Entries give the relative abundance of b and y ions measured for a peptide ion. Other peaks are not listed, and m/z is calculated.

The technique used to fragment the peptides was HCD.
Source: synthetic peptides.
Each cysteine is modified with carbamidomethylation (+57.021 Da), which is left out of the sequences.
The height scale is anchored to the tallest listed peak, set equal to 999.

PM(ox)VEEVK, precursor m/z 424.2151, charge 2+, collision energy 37
147.113: I = 989 y1, 245.095: I = 999 b2, 246.181: I = 669 y2, 344.164: I = 330 b3, 375.224: I = 130 y3,
473.206: I = 310 b4, 504.266: I = 220 y4, 602.249: I = 140 b5, 603.335: I = 280 y5, 750.370: I = 90 y6

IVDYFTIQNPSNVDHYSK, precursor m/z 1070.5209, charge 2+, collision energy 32
147.113: I = 40 y1, 213.160: I = 250 b2, 234.145: I = 120 y2, 328.187: I = 839 b3, 397.208: I = 190 y3,
491.250: I = 170 b4, 523.749: I = 10 y9²⁺, 534.267: I = 500 y4, 638.318: I = 100 b5, 649.294: I = 320 y5,
739.366: I = 140 b6, 748.362: I = 120 y6, 751.865: I = 30 y13²⁺, 825.400: I = 30 y14²⁺, 852.450: I = 40 b7,
862.405: I = 110 y7, 906.931: I = 10 y15²⁺, 949.437: I = 100 y8, 964.445: I = 20 y16²⁺, 980.509: I = 30 b8,
1046.490: I = 999 y9, 1094.552: I = 20 b9, 1160.533: I = 480 y10, 1288.592: I = 270 y11, 1401.676: I = 240 y12,
1502.723: I = 300 y13, 1649.792: I = 120 y14, 1812.855: I = 10 y15, 1927.882: I = 20 y16

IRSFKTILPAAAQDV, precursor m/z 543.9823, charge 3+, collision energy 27
118.086: I = 430 y1, 233.113: I = 699 y2, 270.192: I = 20 b2, 361.172: I = 50 y3, 423.763: I = 30 b7²⁺,
432.209: I = 20 y4, 480.305: I = 110 b8²⁺, 504.293: I = 30 b4, 528.832: I = 40 b9²⁺, 564.350: I = 330 b10²⁺,
599.869: I = 939 b11²⁺, 632.388: I = 30 b5, 635.388: I = 539 b12²⁺, 671.336: I = 40 y7, 699.417: I = 529 b13²⁺,
733.436: I = 20 b6, 756.930: I = 999 b14²⁺, 846.520: I = 60 b7, 959.604: I = 200 b8, 1056.656: I = 10 b9,
1127.693: I = 10 b10, 1198.731: I = 10 b11, 1269.768: I = 20 b12